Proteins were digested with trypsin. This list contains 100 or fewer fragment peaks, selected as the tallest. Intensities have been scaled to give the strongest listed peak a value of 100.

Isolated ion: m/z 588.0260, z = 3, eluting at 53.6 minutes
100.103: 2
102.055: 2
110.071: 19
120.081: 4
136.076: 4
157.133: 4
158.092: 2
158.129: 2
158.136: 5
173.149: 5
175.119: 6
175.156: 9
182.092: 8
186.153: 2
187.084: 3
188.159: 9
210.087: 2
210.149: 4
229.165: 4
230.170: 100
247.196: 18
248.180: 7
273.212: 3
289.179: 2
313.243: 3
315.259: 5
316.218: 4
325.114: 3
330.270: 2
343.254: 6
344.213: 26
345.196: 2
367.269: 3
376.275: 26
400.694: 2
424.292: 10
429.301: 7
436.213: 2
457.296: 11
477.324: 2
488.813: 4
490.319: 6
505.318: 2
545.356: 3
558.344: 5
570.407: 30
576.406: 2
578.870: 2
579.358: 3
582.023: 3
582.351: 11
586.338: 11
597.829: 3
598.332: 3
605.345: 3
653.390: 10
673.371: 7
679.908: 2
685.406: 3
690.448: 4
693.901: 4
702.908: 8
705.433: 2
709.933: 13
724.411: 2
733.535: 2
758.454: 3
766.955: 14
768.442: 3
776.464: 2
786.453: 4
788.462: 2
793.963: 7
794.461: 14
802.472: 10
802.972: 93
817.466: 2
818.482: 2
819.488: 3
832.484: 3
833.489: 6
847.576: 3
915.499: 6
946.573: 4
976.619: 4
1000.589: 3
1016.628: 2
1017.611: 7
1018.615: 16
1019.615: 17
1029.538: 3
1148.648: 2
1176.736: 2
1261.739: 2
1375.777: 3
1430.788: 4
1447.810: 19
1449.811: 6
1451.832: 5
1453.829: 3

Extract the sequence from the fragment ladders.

Neutral mass 1761.056 Da (precursor m/z 588.0260, 3+).

y series from the C-terminal end, starting value H2O + H+ (19.018):
y1 376.275: +357.257 = K(+229.16)
y2 733.535: +357.260 = K(+229.16)
y3 847.576: +114.041 = N
y4 976.619: +129.043 = a gap consistent with E
y6 1176.736: +200.117 = a gap, perhaps L/I + S, or T + V
From the last y ion to the intact peptide (MH+): 585.33 = residues left unassigned

b ladder as read from the N-terminus, with a proton (1.007) as the base:
b1 344.213: +343.206 = N with the terminal +229.16
b2 457.296: +113.083 = L/I
b3 586.338: +129.042 = E
b4 673.371: +87.033 = S
b5 786.453: +113.082 = L/I
b6 915.499: +129.046 = a gap consistent with E
b7 1029.538: +114.039 = N
Last b ion to whole peptide (MH+, less water): 714.51 = a gap consistent with K(+229.16) + K(+229.16)

Combined: [TMT6plex]-NLESL[129.046]NK[TMT6plex]K[TMT6plex]. These steps give only the mass of each gap. Mass does not tell L from I, so L stands for either.

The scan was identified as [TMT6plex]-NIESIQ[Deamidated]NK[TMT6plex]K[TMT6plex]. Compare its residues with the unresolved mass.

Gap 129.046 -> Q[Deamidated] (129.043)
Whole peptide: calculated 1761.060 Da, measured 1761.056.

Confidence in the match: 0.99
Annotation:
* 102.06 = immonium E
* 230.17 = cleaved tag
* 316.22 = a1
* 344.21 = b1
* 367.27 = y2(2+)
* 376.28 = y1
* 424.29 = y3(2+)
* 429.30 = a2
* 457.30 = b2
* 488.81 = y4(2+)
* 545.36 = y5(2+)
* 558.34 = a3
* 582.02 = precursor-H2O(3+)
* 582.35 = precursor-NH3(3+)
* 586.34 = b3
* 653.39 = y7(2+)
* 673.37 = b4
* 693.90 = b8(2+)
* 709.93 = y8(2+)
* 733.54 = y2
* 768.44 = b5-H2O
* 786.45 = b5
* 847.58 = y3
* 915.50 = b6
* 976.62 = y4
* 1029.54 = b7
* 1176.74 = y6